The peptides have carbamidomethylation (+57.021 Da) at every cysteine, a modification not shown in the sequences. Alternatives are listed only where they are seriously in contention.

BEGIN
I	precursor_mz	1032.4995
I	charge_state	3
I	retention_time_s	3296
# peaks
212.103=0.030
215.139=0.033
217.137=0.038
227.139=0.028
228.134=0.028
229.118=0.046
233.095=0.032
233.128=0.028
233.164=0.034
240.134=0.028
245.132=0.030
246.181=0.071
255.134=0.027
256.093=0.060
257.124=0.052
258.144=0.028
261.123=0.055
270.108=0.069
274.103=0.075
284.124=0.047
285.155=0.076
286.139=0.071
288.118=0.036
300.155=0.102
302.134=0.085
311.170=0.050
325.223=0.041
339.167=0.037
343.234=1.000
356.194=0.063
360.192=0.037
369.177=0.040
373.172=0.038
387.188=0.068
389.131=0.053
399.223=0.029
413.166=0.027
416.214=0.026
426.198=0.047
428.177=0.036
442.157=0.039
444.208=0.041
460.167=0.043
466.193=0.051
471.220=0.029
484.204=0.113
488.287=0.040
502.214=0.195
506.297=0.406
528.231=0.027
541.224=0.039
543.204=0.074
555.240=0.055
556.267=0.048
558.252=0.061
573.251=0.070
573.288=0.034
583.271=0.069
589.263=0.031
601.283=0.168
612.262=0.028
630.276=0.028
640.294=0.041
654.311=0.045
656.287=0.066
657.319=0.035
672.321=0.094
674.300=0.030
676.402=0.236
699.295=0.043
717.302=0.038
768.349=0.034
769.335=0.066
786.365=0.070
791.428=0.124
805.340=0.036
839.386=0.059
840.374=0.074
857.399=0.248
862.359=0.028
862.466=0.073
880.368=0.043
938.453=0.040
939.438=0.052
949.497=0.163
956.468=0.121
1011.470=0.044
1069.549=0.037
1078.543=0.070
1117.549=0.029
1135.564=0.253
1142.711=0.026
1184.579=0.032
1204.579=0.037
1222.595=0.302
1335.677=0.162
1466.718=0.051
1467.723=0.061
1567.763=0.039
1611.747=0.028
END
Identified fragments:
mz,ion
246.181,y_2
343.234,y_3
506.297,y_4
676.402,y_6
791.428,y_7
862.466,y_8
949.497,y_9
1078.543,y_10
1135.564,y_11
1222.595,y_12
1335.677,y_13
1466.718,y_14
1567.763,y_15
300.155,b_3
387.188,b_4
502.214,b_5
601.283,b_6
672.321,b_7
786.365,b_8
857.399,b_9
956.468,b_10
1069.549,b_11
1184.579,b_12
325.223,y_3-H2O
488.287,y_4-H2O
1117.549,y_11-H2O
1204.579,y_12-H2O
369.177,b_4-H2O
484.204,b_5-H2O
583.271,b_6-H2O
654.311,b_7-H2O
768.349,b_8-H2O
769.335,b_8-NH3
839.386,b_9-H2O
840.374,b_9-NH3
938.453,b_10-H2O
939.438,b_10-NH3
1611.747,b_17-H2O
573.288,a_6
217.137,internal ML-CO
229.118,internal EV
233.095,internal TM
233.128,internal YP-CO
240.134,internal LSG-H2O
245.132,internal ML
256.093,internal DGT-H2O
257.124,internal ANA
258.144,internal LSG
261.123,internal YP
270.108,internal TDA-H2O
274.103,internal DGT
284.124,internal VSD-H2O
285.155,internal VAN
286.139,internal DVA
288.118,internal TDA
302.134,internal VSD
356.194,internal VANA
360.192,internal YPV
373.172,internal SDVA
389.131,internal DGTD
399.223,internal AVLD
1467.723,y_14 isotope
ID: AEVSDVANAVLDGTDATMLSGESAN[+0.9840]GLYPVK - confident
Modifications: deamidation on N25
Formula: C131H211N33O51S
Precursor error: +3.7 ppm
Matched intensity: 80%
Cleavages seen: 23 of 30
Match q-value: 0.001
Order not fixed by the main ion series: A1-V3, G13-A16, G26-L27, V30-K31

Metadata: The protein sample was treated with trypsin for digestion. MS2 spectra: HCD, acquired on Q Exactive.